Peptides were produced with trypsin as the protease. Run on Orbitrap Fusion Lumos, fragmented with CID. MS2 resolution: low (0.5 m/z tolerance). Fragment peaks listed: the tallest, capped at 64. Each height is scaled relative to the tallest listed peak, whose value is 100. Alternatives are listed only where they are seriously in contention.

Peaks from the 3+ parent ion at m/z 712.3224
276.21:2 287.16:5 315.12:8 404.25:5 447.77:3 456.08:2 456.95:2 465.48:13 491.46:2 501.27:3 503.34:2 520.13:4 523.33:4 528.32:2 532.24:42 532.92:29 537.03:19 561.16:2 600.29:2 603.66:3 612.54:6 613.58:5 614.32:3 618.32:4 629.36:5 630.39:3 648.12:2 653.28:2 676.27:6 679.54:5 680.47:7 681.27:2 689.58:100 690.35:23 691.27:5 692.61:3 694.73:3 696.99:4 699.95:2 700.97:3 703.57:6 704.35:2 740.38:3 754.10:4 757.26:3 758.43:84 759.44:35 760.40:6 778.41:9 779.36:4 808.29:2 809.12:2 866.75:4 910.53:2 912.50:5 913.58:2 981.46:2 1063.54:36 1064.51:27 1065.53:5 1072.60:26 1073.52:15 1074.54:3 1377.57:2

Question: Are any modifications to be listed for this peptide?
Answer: Modified: yes (a TMT 6/10/11-plex tag on the N-terminus, carbamidomethylation on C8 and carbamidomethylation on C12).

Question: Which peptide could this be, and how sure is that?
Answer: (tmt)-AAEQEPGC(cam)PGMC(cam)DVQTR
Posterior probability: 99%

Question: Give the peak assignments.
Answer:
m/z 276.21: y2
m/z 404.25: y3
m/z 501.27: b3
m/z 503.34: y4
m/z 532.24: y9²⁺
m/z 537.03: b8²⁺
m/z 618.32: y5
m/z 629.36: b4
m/z 679.54: b11²⁺
m/z 689.58: y12²⁺
m/z 740.38: b5-H2O
m/z 758.43: b5
m/z 778.41: y6
m/z 779.36: y6 M+1
m/z 912.50: b7
m/z 913.58: b7 M+1
m/z 1063.54: y9
m/z 1064.51: y9 M+1
m/z 1072.60: b8
m/z 1073.52: b8 M+1
m/z 1377.57: y12

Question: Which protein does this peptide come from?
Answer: Cyclic nucleotide gated channel beta 1 (Cngb1, Q91WA8), residues 303 to 319.